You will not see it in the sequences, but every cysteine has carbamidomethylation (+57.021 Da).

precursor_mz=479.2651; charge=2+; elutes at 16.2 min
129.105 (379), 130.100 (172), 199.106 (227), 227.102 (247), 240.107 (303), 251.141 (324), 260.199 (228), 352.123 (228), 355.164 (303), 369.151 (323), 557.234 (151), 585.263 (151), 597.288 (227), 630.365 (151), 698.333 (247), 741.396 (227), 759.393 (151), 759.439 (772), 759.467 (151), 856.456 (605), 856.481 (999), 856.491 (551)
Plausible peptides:
- TPEQELIK | 95%
Chemical formula: C42H72N10O15 | Explained intensity: 44% | Cleavages seen: 4 of 7 | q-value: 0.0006 | Stretches of unproven order: E3-E5, I7-K8
Identified fragments: 260.199 y2+, 759.439 y6+, 856.481 y7+, 199.106 b2+, 585.263 b5+, 698.333 b6+, 355.164 int. PEQ, 597.288 int. PEQEL

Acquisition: Proteolysis was carried out with trypsin. Data acquired on TripleTOF 5600.